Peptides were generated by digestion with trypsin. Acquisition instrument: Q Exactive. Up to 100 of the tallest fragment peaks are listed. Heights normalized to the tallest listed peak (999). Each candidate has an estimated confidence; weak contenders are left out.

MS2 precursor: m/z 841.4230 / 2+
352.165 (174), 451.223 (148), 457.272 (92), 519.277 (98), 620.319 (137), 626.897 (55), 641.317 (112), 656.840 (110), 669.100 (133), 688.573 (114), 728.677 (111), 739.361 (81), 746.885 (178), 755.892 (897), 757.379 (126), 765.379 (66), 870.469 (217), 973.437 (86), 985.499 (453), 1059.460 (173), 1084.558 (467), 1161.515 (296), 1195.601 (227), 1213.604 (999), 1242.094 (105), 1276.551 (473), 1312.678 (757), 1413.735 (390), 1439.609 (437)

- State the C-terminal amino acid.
  Residue: lysine (K).

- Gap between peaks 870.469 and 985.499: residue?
  Gap of 115.030 observed, consistent with residue mass 115.027 for aspartate (D).

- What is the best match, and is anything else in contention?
  GNPTVEVDIHTSN[Deamidated]GIK [probable, 90%]

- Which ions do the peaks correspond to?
  y5 = 519.277 | y6 = 620.319 | y7 = 757.379 | y8 = 870.469 | y9 = 985.499 | y10 = 1084.558 | y11 = 1213.604 | y12 = 1312.678 | y12^2 = 656.840 | y13 = 1413.735 | y14^2 = 755.892 | y7-H2O = 739.361 | y11-H2O = 1195.601 | y14-H2O^2 = 746.885 | b4-H2O = 352.165 | b5-H2O = 451.223 | internal-PTVEVD = 641.317

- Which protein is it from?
  Bifunctional enolase 2/transcriptional activator (ENO2, P25696), residues 17 to 32; number of other genes with the same peptide: 1.

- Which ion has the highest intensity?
  It is y11 at m/z 1213.604: the last 11 residues (EVDIHTSNGIK), charge 1+.